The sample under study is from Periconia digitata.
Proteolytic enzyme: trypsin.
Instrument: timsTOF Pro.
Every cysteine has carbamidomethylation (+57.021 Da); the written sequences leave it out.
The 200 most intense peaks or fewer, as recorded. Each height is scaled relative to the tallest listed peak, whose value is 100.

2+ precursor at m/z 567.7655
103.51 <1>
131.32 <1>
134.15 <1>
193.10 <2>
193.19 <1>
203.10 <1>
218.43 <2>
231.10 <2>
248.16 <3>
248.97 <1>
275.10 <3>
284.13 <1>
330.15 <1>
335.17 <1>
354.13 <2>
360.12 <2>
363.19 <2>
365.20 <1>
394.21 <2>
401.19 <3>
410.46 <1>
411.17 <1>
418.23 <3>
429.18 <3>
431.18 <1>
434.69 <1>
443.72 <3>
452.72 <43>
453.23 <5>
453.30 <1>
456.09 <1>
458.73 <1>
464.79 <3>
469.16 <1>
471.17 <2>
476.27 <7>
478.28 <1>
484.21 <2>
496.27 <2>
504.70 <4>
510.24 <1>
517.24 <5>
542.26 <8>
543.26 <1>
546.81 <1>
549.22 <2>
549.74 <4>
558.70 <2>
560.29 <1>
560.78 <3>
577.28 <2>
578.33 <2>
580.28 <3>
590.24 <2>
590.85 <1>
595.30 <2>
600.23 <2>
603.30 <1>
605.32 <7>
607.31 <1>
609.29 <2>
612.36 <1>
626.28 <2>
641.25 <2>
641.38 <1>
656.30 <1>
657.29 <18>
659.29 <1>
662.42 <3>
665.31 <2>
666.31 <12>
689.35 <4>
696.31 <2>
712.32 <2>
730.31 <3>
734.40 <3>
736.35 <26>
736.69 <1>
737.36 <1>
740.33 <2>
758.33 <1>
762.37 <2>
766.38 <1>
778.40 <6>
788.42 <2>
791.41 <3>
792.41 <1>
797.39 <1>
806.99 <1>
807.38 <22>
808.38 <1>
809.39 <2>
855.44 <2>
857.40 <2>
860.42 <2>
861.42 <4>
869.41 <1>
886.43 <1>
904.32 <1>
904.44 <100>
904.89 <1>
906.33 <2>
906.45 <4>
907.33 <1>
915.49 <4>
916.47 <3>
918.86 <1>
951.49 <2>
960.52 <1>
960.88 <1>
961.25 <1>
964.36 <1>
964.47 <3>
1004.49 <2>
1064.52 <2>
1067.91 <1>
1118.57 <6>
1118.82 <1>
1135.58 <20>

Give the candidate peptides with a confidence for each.
TEPAMEIDTK
P(correct): 99%
Alternative assignments: none in contention

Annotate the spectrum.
[(248.16, "y_2"), (363.19, "y_3"), (476.27, "y_4"), (605.32, "y_5"), (736.35, "y_6"), (807.38, "y_7"), (904.44, "y_8"), (452.72, "y_8^2"), (517.24, "y_9^2"), (231.10, "b_2"), (886.43, "y_8-18"), (443.72, "y_8-18^2"), (641.25, "b_6-18"), (203.10, "a_2"), (657.29, "internal PAMEID"), (808.38, "y_7 isotope")]